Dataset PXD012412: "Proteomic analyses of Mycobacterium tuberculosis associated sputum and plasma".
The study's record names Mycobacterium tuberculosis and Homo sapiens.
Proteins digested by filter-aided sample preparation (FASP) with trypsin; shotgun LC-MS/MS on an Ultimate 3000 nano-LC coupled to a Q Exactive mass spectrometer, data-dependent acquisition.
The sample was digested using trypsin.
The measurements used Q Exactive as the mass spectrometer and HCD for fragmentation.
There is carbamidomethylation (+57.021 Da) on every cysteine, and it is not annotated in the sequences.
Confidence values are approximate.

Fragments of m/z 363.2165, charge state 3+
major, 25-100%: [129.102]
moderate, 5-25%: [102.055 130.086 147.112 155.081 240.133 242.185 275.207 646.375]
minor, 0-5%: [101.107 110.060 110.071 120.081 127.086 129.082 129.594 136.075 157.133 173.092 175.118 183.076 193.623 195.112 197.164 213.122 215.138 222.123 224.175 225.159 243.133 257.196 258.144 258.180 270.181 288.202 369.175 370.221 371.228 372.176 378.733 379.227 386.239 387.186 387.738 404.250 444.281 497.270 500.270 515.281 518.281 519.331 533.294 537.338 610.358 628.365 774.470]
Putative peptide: EALKLEEKK
How sure: 99%
Mods: none
Calculated monoisotopic mass: 1086.6285 Da
Mass error: -0.7 ppm
Backbone bonds with an ion: 7 of 8
Source protein: Complement C3 (C3, P01024)
Residues: 1592-1600
Order not shown by the fragments: E1-A2
Labelled peaks: y1 = 147.112, y2 = 275.207, y3 = 404.250, y4 = 533.294, y5 = 646.375, y6 = 774.470, y6^2 = 387.738, y7^2 = 444.281, y1-18 = 129.102, y1-17 = 130.086, y2-18 = 257.196, y2-17 = 258.180, y2-17^2 = 129.594, y3-18 = 386.239, y3-18^2 = 193.623, y4-18 = 515.281, y4-18^2 = 258.144, y5-18 = 628.365, y6-18^2 = 378.733, y6-17^2 = 379.227, b2-18 = 183.076, b4-17^2 = 213.122, b5-18 = 537.338, a1 = 102.055, a2 = 173.092, int EEK-18 = 369.175, int KLE = 371.228, int LEE = 372.176, int EEK = 387.186, int KLEE = 500.270, Imm-K = 101.107